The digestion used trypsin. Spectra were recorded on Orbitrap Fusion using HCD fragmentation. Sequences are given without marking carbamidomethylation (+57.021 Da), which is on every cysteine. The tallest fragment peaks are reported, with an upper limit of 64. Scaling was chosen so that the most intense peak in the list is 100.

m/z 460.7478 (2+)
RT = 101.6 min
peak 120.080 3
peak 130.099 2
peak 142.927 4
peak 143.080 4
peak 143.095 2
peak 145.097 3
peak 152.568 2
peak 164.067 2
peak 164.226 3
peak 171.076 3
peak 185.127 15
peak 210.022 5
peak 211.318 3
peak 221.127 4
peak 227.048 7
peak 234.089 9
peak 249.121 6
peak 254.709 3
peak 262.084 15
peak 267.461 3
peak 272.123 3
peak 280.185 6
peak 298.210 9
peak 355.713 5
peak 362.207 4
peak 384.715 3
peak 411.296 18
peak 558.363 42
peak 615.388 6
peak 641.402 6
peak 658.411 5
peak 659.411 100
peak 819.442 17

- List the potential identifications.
  TCTFILR(+10), almost certain, 99%

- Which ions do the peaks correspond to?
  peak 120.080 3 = F immonium
peak 130.099 2 = n/a
peak 142.927 4 = n/a
peak 143.080 4 = n/a
peak 143.095 2 = n/a
peak 145.097 3 = n/a
peak 152.568 2 = n/a
peak 164.067 2 = n/a
peak 164.226 3 = n/a
peak 171.076 3 = n/a
peak 185.127 15 = y1
peak 210.022 5 = n/a
peak 211.318 3 = n/a
peak 221.127 4 = internal TF-CO
peak 227.048 7 = n/a
peak 234.089 9 = a2
peak 249.121 6 = internal TF
peak 254.709 3 = n/a
peak 262.084 15 = b2
peak 267.461 3 = n/a
peak 272.123 3 = n/a
peak 280.185 6 = n/a
peak 298.210 9 = y2
peak 355.713 5 = n/a
peak 362.207 4 = internal TFI
peak 384.715 3 = n/a
peak 411.296 18 = y3
peak 558.363 42 = y4
peak 615.388 6 = n/a
peak 641.402 6 = y5-H2O
peak 658.411 5 = n/a
peak 659.411 100 = y5
peak 819.442 17 = y6

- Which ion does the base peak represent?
  m/z 659.411, ion y5, the last 5 residues (TFILR), charge 1+.

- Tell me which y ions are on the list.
  y1, y2, y3, y4, y5 and y6.

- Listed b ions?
  b2.

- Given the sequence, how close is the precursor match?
  The m/z should be 460.7485 in theory, so the error is -1.6 ppm.